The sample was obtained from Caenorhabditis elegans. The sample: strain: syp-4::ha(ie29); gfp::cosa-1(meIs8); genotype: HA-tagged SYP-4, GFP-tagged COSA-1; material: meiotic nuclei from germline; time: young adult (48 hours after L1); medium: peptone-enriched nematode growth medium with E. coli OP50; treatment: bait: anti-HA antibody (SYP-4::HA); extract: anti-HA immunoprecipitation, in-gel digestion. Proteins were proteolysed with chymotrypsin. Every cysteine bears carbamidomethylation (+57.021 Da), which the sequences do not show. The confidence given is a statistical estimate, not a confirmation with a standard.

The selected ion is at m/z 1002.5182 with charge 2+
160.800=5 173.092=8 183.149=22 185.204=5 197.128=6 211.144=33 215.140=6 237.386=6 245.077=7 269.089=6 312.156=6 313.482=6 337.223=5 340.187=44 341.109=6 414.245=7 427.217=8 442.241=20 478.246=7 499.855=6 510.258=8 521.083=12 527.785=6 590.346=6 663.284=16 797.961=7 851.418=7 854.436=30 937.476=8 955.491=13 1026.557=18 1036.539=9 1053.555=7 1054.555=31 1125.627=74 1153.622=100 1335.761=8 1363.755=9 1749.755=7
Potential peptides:
1) DRAVPSLDTVVPLESTAAY, highly likely
Mods: none | Mass error: +0.4 ppm | Matched intensity: 79% | Backbone bonds with an ion: 6 of 18 | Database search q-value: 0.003 | Protein: Propionyl-CoA carboxylase beta chain, mitochondrial (pccb-1, Q20676) | Organism: Caenorhabditis elegans | Residues whose order the peaks leave open: D1-V4, P5-D8, P12-L13, E14-Y19
Assigned peaks: [(851.418, "y8"), (442.241, "b4"), (854.436, "b8"), (955.491, "b9"), (478.246, "b9 2+"), (1054.555, "b10"), (527.785, "b10 2+"), (1153.622, "b11"), (1363.755, "b13"), (937.476, "b9-H2O"), (1036.539, "b10-H2O"), (414.245, "a4"), (1026.557, "a10"), (1125.627, "a11"), (1335.761, "a13"), (173.092, "internal TA"), (183.149, "internal PL-CO"), (197.128, "internal VP"), (211.144, "internal PL"), (340.187, "internal PLE"), (427.217, "internal PLES")]